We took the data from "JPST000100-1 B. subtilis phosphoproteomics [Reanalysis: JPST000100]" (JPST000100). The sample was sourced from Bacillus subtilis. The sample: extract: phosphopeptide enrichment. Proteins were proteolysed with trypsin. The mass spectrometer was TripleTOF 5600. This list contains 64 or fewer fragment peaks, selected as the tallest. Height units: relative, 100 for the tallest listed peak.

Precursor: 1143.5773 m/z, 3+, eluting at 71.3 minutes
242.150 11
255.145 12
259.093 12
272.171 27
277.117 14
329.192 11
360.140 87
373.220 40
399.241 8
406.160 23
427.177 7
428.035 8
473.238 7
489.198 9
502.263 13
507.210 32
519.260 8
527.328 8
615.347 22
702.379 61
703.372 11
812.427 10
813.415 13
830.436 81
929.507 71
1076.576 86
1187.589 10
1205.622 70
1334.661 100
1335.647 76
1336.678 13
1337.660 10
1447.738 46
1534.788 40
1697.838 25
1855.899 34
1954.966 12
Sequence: TEEFLQEAKGKNVVGTYSIEEFVQSLETPR (firm, 99%)
Modifications: none; Chemical formula: C152H238N38O52; Calculated mass: 3427.7147 Da; Mass error: -1.4 ppm; Backbone bonds with an ion: 17 of 29; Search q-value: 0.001; Taxon: Bacillus subtilis; Neutral mass: 3427.710 Da
Peak labels: 242.150 is internal LQ, 255.145 is y2-NH3, 259.093 is internal EE, 272.171 is y2, 277.117 is internal EF, 360.140 is b3, 373.220 is y3, 406.160 is internal EEF, 489.198 is b4-H2O, 502.263 is y4, 507.210 is b4, 615.347 is y5, 702.379 is y6, 812.427 is y7-H2O, 813.415 is y7-NH3, 830.436 is y7, 929.507 is y8, 1076.576 is y9, 1205.622 is y10, 1334.661 is y11, 1447.738 is y12, 1534.788 is y13, 1697.838 is y14, 1855.899 is y16, 1954.966 is y17